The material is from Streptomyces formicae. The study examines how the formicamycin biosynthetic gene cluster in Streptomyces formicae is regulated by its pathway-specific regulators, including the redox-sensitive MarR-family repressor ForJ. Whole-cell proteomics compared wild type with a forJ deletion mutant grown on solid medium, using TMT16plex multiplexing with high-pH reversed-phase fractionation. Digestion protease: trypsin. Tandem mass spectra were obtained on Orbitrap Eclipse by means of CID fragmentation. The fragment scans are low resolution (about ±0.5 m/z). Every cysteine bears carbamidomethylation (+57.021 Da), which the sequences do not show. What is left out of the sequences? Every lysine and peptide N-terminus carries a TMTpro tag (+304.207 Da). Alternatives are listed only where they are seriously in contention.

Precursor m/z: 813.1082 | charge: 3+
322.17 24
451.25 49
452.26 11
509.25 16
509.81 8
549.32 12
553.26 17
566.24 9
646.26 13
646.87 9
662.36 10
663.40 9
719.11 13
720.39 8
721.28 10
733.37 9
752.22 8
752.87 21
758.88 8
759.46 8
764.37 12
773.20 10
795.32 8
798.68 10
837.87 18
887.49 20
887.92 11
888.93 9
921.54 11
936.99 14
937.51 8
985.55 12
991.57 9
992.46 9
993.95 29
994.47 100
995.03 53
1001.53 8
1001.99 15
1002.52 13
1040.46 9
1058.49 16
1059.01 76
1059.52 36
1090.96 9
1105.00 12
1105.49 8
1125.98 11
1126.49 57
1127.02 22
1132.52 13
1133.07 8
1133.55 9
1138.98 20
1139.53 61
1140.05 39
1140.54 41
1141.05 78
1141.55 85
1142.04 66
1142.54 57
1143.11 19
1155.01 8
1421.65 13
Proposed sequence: MLIAQRPSLTEEVVDEFR (98%)
Mass error: +0.8 ppm
Matched intensity: 29%
Cleavages seen: 11 of 17
Source protein: DNA-directed RNA polymerase subunit alpha (rpoA, A0A291QDG2)
Residues: 1-18
Organism: Streptomyces formicae
Precursor neutral mass: 2436.303 Da
Assignments: y2 (322.17) | y3 (451.25) | y3 iso1 (452.26) | b6^2 (509.25) | b2 (549.32) | y4 (566.24) | b3 or y11^2 (662.36) | b4 (733.37) | y6 (764.37) | b11^2 (773.20) | b12^2 (837.87) | b13^2 (887.49) | b15^2 (994.47) | y17^2 (1001.99) | b16^2 (1059.01) | y9-H2O (1105.49) | b17^2 (1132.52)